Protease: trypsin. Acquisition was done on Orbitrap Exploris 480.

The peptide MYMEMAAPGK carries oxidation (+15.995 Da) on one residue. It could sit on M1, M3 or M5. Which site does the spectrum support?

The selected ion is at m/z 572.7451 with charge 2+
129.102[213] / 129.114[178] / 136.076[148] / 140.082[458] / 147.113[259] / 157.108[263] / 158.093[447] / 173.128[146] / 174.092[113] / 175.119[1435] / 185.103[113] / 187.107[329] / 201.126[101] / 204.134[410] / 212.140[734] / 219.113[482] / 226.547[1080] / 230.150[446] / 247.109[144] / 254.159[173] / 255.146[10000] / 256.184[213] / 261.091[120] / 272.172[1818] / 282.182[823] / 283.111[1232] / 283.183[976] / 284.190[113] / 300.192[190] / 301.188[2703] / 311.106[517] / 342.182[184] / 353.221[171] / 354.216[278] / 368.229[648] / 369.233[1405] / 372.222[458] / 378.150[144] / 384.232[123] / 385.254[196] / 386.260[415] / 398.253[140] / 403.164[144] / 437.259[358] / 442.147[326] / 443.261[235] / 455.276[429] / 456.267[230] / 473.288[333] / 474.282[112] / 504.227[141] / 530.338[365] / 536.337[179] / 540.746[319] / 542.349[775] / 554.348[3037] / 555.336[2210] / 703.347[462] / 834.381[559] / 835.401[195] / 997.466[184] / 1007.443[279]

The site that agrees with b2 at 311.106 and y8 at 834.381 is M1 and not M3. Looking at b2 at 311.106, y7 at 703.347 and y8 at 834.381, the match is with M1, not with M5. The modification sits at M1, so the peptide is M(ox)YMEMAAPGK.

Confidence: very strong, 99%
Labelled peaks: 129.102 (y1-18), 136.076 (imm. Y), 147.113 (y1), 187.107 (y2-17), 204.134 (y2), 247.109 (b2-64), 283.111 (a2), 301.188 (y3), 311.106 (b2), 354.216 (y4-18), 372.222 (y4), 378.150 (b3-64), 442.147 (b3), 443.261 (y5), 540.746 (parent-64^2), 703.347 (y7), 834.381 (y8)